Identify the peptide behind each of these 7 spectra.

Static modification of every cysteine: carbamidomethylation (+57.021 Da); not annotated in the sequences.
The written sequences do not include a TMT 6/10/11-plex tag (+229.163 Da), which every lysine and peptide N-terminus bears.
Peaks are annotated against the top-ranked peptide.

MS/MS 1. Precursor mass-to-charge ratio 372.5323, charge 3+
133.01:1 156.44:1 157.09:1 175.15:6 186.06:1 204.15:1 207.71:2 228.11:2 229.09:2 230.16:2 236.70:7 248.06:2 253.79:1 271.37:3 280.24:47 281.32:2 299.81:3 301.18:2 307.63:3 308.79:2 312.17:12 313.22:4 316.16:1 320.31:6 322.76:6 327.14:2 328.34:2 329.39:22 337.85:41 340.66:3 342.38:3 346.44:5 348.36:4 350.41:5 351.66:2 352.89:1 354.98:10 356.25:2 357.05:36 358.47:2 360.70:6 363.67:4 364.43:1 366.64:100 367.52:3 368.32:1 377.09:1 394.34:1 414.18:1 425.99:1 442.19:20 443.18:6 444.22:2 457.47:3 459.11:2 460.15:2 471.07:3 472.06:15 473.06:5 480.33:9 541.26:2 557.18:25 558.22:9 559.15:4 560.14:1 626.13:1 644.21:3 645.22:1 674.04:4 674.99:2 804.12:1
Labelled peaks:
  175.15 y1
  312.17 y2
  472.06 y3
  280.24 y4 2+
  674.04 y5
  337.85 y5 2+
  442.19 b2
  557.18 b3
  644.21 b4
  322.76 b4 2+
  301.18 a1
  329.39 b1 or y5-NH3 2+
  366.64 precursor-H2O 3+
  443.18 b2 13C
  473.06 y3 13C
  558.22 b3 13C
  645.22 b4 13C
  674.99 y5 13C
ID: VIN[Deamidated]SCHR (firm, 99%)
Molecular formula: C43[13C]4H79N14[15N]O14S | Calculated monoisotopic mass: 1114.5756 Da | Precursor mass error: -0.5 ppm | Protein: T-complex protein 1 subunit epsilon (Cct5, P80316) | Observed mass: 1114.575 Da

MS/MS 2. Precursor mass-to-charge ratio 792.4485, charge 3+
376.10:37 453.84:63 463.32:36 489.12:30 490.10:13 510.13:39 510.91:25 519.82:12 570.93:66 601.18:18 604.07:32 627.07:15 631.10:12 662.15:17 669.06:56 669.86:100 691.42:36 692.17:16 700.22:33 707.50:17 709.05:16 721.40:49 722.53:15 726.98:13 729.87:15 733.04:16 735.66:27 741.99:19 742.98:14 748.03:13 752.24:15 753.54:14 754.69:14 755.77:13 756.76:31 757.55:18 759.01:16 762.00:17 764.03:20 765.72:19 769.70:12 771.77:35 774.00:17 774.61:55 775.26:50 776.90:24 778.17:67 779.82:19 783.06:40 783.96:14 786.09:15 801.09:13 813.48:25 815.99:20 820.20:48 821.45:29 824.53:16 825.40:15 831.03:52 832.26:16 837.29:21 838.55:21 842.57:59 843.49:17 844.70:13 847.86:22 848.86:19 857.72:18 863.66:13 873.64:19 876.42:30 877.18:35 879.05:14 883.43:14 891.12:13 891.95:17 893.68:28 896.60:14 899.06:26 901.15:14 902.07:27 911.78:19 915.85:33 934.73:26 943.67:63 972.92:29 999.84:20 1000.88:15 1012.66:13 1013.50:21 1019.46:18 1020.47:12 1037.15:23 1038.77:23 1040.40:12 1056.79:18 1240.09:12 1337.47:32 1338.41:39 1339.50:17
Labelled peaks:
  376.10 y1
  489.12 y2
  604.07 y3
  691.42 y4
  820.20 y5
  1337.47 y9
  669.06 y9 2+
  700.22 b4
  837.29 b5
  721.40 b10 2+
  778.17 b11 2+
  842.57 b12 2+
  943.67 b14 2+
  999.84 b15 2+
  1019.46 b7-H2O
  786.09 precursor-H2O 3+
  490.10 y2 13C
  1020.47 b7-H2O 13C
ID: LMLLHSLPCFIESDLK with an M+1 precursor (firm, 99%)
Molecular formula: C103[13C]8H182N22[15N]2O28S2 | Calculated monoisotopic mass: 2373.3206 Da | Protein: FERRY endosomal RAB5 effector complex subunit 3 (Ferry3, Q91YN0) | Observed mass: 2374.324 Da (M+1 peak)

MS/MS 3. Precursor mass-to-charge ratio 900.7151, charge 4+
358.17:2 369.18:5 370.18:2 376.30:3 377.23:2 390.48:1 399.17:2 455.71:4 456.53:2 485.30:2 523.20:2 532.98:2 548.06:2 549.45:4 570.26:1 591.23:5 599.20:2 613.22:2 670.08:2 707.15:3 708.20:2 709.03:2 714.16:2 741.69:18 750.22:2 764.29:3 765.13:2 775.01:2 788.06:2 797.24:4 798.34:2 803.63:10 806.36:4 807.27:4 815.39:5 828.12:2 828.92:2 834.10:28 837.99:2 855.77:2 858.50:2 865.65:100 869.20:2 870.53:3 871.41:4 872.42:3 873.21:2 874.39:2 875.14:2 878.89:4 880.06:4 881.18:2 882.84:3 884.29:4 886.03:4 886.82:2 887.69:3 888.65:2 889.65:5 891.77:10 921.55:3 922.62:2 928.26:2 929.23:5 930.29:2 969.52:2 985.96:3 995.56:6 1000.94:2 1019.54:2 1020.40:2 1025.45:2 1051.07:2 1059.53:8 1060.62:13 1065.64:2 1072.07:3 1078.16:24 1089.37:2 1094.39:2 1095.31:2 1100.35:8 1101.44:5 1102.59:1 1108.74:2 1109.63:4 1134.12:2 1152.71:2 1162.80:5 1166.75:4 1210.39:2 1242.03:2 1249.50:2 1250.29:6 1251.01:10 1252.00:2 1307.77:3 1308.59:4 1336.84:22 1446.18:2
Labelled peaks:
  369.18 y3
  1059.53 y15 2+
  1250.29 y19 2+
  834.10 y19 3+
  1307.77 y20 2+
  815.39 b6
  741.69 b13 2+
ID: QPDGSTLGDPANVEFTEICIQQGWKPPR with an M+1 precursor (good, 95%)
Molecular formula: C153[13C]8H250N40[15N]2O49S | Calculated monoisotopic mass: 3597.8292 Da | Protein: Nitric oxide synthase 1 (Nos1, Q9Z0J4) | Observed mass: 3598.831 Da (M+1 peak)

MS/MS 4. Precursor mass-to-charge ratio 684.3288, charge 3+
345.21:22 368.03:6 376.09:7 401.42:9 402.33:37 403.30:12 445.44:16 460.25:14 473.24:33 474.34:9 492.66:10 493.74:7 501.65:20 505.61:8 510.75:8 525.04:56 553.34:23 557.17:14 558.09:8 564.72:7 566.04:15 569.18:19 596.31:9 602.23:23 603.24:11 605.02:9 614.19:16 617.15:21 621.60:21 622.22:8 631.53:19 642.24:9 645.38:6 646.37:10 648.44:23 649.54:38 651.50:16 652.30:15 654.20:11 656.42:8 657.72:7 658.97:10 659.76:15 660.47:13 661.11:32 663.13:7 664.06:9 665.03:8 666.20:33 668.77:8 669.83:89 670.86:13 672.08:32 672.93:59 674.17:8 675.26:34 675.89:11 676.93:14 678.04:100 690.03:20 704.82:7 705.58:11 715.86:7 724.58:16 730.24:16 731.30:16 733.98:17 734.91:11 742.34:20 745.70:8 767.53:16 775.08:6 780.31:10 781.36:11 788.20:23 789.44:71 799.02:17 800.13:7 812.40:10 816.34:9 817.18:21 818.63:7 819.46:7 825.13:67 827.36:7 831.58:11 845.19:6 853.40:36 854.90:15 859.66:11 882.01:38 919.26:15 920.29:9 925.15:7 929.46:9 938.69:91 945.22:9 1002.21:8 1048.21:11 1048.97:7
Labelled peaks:
  345.21 y3
  402.33 y4
  473.24 y5
  602.23 y6
  730.24 y7
  501.65 y10 2+
  788.20 b5
  919.26 b6
  553.34 b8 2+
  661.11 b10 2+
  789.44 b12 2+
  825.13 b13 2+
  853.40 b14 2+
  882.01 b15 2+
  938.69 b16 2+
  715.86 b11-H2O 2+
  678.04 precursor-H2O 3+
  403.30 y4 13C
  474.34 y5 13C
  603.24 y6 13C
  920.29 b6 13C
ID: QTAEEMEGQSQEAGGLR with an M+1 precursor (firm, 99%)
Molecular formula: C79[13C]4H137N24[15N]O33S | Calculated monoisotopic mass: 2048.9636 Da | Protein: ADP-ribose glycohydrolase MACROD2 (Macrod2, Q3UYG8) | Observed mass: 2049.965 Da (M+1 peak)

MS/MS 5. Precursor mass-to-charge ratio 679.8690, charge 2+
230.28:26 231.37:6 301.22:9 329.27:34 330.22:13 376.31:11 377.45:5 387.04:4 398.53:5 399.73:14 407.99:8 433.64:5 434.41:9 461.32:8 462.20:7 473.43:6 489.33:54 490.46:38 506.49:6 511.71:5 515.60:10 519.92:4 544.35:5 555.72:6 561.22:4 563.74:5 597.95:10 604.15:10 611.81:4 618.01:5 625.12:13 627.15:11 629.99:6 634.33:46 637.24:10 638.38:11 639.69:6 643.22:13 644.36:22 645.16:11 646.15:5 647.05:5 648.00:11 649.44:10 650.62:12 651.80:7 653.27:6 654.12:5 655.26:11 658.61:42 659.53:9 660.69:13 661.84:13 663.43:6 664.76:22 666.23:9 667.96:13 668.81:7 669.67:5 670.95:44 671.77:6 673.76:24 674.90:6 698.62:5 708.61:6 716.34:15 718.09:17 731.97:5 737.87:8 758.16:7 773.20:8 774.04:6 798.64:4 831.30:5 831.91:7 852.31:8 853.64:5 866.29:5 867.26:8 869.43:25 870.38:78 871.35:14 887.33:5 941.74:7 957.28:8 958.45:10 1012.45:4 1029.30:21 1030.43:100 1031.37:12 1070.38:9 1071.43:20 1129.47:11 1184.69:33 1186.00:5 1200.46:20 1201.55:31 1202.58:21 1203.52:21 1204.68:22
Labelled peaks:
  561.22 y4
  869.43 y8
  1029.30 y9
  515.60 y9 2+
  329.27 b1
  489.33 b2
  643.22 b4
  957.28 b7
  1070.38 b8
  544.35 y4-NH3
  1012.45 y9-NH3
  301.22 a1
  461.32 a2
ID: VCPGPGCLIR with an M+1 precursor (firm, 99%)
Molecular formula: C55[13C]4H101N16[15N]O15S2 | Calculated monoisotopic mass: 1356.7209 Da | Protein: Capping protein, Arp2/3 and myosin-I linker protein 3 (Carmil3, Q3UFQ8) | Observed mass: 1357.723 Da (M+1 peak)

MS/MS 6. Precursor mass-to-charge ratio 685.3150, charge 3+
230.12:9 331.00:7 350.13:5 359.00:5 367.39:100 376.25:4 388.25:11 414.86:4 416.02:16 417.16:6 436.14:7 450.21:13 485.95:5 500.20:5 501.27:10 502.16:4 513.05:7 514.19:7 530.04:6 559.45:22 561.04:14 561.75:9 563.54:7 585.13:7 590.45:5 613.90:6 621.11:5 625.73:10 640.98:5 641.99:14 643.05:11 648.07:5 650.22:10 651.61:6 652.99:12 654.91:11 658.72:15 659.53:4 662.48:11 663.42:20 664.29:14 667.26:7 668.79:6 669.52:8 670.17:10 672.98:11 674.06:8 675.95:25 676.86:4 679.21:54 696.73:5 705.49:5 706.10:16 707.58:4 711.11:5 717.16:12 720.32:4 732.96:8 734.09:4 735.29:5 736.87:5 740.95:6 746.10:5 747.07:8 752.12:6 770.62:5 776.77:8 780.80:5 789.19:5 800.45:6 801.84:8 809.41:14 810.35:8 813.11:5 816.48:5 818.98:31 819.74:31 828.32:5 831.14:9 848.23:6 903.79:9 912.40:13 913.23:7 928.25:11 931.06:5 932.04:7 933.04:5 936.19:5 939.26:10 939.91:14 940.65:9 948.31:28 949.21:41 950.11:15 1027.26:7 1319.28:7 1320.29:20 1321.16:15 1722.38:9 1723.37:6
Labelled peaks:
  367.39 y5 2+
  561.04 y8 2+
  625.73 y9 2+
  706.10 y10 2+
  770.62 y11 2+
  818.98 y12 2+
  939.91 b12 2+
  388.25 a1
ID: WPECECIDWSERR with an M+2 precursor (firm, 99%)
Molecular formula: C85[13C]4H131N24[15N]O27S2 | Calculated monoisotopic mass: 2050.9192 Da | Protein: Transmembrane protein 50B (Tmem50b, Q9D1X9) | Observed mass: 2052.923 Da (M+2 peak)

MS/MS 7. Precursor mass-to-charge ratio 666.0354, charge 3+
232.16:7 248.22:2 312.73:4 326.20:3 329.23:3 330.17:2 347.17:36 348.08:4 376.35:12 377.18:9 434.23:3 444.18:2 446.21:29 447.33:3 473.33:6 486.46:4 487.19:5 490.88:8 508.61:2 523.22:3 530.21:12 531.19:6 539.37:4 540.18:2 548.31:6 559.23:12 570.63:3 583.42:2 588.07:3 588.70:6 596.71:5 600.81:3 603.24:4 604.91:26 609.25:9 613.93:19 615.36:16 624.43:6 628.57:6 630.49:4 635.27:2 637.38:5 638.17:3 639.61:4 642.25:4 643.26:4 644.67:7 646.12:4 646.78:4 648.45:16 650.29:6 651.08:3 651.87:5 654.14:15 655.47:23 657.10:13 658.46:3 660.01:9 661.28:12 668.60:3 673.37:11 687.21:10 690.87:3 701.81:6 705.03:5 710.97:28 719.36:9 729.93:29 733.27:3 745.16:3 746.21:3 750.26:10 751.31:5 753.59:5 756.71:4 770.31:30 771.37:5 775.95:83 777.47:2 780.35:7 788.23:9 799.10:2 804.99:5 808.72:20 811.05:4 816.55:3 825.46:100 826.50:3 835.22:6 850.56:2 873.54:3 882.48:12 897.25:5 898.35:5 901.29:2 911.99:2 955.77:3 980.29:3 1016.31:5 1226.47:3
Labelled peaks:
  232.16 y2
  347.17 y3
  446.21 y4
  559.23 y5
  687.21 y6
  788.23 y7
  901.29 y8
  1016.31 y9
  1226.47 y11
  613.93 y11 2+
  329.23 b1
  444.18 b2
  642.25 b4
  770.31 b5
  655.47 b10 2+
  775.95 b12 2+
  825.46 b13 2+
  604.91 b9 2+ or y11-H2O 2+
  719.36 b11 2+ or y13-H2O 2+
  660.01 precursor-H2O 3+
  447.33 y4 13C
ID: VDPTQPIDLTQLVN[Deamidated]GR (good, 90%)
Molecular formula: C84[13C]4H147N22[15N]O29 | Calculated monoisotopic mass: 1995.0840 Da | Precursor mass error: +0.2 ppm | Protein: Large ribosomal subunit protein uL15m (Mrpl15, Q9CPR5) | Observed mass: 1995.084 Da

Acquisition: Biological source: Mus musculus. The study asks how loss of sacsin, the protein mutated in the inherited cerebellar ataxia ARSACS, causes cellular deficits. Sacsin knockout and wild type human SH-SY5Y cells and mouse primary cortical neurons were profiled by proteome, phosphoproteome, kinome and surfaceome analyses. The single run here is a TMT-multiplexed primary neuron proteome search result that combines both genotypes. The peptides result from digestion with trypsin. The spectra were recorded with CID fragmentation. The fragment scans are low resolution (about ±0.5 m/z).